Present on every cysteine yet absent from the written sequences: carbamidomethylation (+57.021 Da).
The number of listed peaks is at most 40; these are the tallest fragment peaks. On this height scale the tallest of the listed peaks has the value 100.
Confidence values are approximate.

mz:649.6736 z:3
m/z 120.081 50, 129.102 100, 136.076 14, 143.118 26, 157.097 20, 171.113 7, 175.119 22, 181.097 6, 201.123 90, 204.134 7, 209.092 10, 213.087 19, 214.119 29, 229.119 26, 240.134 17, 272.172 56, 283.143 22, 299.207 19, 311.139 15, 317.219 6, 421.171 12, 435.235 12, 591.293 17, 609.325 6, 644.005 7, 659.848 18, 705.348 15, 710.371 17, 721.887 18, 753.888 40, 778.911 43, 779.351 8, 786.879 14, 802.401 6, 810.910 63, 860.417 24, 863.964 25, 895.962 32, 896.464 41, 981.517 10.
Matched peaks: 175.12 -> y1 +R, 609.33 -> y10^2+, 659.85 -> y11^2+ +T, 710.37 -> y12^2+ +T, 753.89 -> y13^2+ +S, 810.91 -> y14^2+ +N, 895.96 -> y16^2+ +GL, 157.10 -> b2 +GV, 214.12 -> b3 +G, 721.89 -> y13-CH4SO^2+, 778.91 -> y14-CH4SO^2+, 802.40 -> y14-NH3^2+, 863.96 -> y16-CH4SO^2+, 129.10 -> a2, 644.01 -> precursor-NH3^3+, 896.46 -> y16^2+ M+1
Possible identities:
1. GVGLNSTTQSVLSRPM(+15.99)QR: 0.90
Molecular formula: C79H139N27O28S; Calculated monoisotopic mass: 1946.0004 Da; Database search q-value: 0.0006; Source protein: Roquin-1 (Rc3h1, Q4VGL6); Residues: 118-135; Organism: Mus musculus; Order not shown by the fragments: G1-V2, Q9-Q17

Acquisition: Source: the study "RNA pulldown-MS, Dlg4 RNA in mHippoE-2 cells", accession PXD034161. The biological material was derived from Mus musculus. The study seeks RNA-binding proteins that prefer m6A-modified RNA, using a biotinylated RNA bait from a known m6A site in the Dlg4 (PSD-95) mRNA 3'-UTR. Lysates of a mouse hippocampal cell line were pulled down with m6A-RNA, unmodified A-RNA or no RNA, and the eluates were compared by proteomics. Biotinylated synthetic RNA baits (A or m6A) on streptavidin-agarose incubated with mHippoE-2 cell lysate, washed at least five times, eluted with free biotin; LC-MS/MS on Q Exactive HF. Experimental condition: strain: mHippoE-2; material: hippocampal cell line lysate; extract: RNA pulldown, streptavidin-agarose, biotin elution. Protein cleavage by trypsin. Instrument of acquisition: Q Exactive HF.